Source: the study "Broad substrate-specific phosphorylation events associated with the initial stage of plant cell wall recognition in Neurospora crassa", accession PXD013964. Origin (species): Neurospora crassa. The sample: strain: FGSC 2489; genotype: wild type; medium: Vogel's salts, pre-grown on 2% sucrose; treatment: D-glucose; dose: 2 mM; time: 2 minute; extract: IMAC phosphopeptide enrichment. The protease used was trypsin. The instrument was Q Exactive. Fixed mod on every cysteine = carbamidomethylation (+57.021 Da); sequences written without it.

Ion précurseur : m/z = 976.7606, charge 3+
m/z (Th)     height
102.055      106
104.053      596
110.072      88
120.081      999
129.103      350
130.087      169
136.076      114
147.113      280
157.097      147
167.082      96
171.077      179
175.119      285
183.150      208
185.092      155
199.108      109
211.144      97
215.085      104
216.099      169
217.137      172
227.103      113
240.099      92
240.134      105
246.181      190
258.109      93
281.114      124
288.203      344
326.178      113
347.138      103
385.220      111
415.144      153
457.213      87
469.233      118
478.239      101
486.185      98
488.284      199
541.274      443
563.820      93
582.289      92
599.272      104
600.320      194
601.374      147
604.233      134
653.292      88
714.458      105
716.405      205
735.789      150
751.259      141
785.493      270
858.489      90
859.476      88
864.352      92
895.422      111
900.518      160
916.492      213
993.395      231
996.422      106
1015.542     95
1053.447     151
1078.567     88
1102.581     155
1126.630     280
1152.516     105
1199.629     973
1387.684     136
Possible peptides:
* TPS[+79.9663]QQELEMTNMAGMPSDDALLAEIR, probability 75%
* T[+79.9663]PSQQELEMTNMAGMPSDDALLAEIR, probability 10%
Source protein: chitin synthase (chs-5, Q7RVP6) | Position in protein: 1802-1827
Peak annotations for the first candidate: 102.055 immonium E; 104.053 immonium M; 175.119 y1; 199.108 b2; 288.203 y2; 347.138 internal MTN; 415.144 internal PSDD; 486.185 internal PSDDA; 488.284 y4; 599.272 internal PSDDAL; 600.320 y11(2+); 601.374 y5; 653.292 b6-H3PO4; 714.458 y6; 751.259 b6; 785.493 y7; 864.352 b7; 895.422 b8-H3PO4; 900.518 y8; 993.395 b8; 1015.542 y9; 1102.581 y10; 1199.629 y11; 1387.684 y13